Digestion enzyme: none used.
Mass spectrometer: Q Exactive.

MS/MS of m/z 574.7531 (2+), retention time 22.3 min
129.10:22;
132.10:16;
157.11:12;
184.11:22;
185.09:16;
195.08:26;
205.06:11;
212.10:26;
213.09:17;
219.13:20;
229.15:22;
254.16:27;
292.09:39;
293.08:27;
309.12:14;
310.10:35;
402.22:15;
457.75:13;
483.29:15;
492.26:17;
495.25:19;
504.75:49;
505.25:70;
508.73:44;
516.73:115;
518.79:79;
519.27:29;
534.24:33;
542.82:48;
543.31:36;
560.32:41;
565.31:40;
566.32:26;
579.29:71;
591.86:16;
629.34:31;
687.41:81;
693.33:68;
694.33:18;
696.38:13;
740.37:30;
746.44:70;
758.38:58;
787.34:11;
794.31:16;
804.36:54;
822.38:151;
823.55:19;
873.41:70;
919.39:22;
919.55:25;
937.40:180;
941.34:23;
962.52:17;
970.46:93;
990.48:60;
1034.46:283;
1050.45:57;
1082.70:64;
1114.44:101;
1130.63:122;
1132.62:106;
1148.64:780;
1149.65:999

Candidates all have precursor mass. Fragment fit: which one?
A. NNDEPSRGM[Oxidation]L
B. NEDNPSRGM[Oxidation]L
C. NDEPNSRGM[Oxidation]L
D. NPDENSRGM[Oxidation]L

Pick D, NPDENSRGM[Oxidation]L. Matched fragment ions of the b and y series: 4 for A, 4 for B, 5 for C and 8 for D.

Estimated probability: 99%
Fragment assignments:
| m/z | ion |
|---|---|
| 1034.46 | y_9 |
| 937.40 | y_8 |
| 822.38 | y_7 |
| 970.46 | y_9-CH4SO |
| 579.29 | y_5 |
| 873.41 | y_8-CH4SO |
| 693.33 | y_6 |
| 758.38 | y_7-CH4SO |
| 508.73 | y_9-H2O^2 |
| 310.10 | b_3-NH3 |
| 629.34 | y_6-CH4SO |
| 212.10 | b_2 |
| 195.08 | b_2-NH3 |
| 184.11 | a_2 |
| 919.39 | y_8-H2O |
| 492.26 | y_4 |
| 132.10 | y_1 |
| 309.12 | b_3-H2O |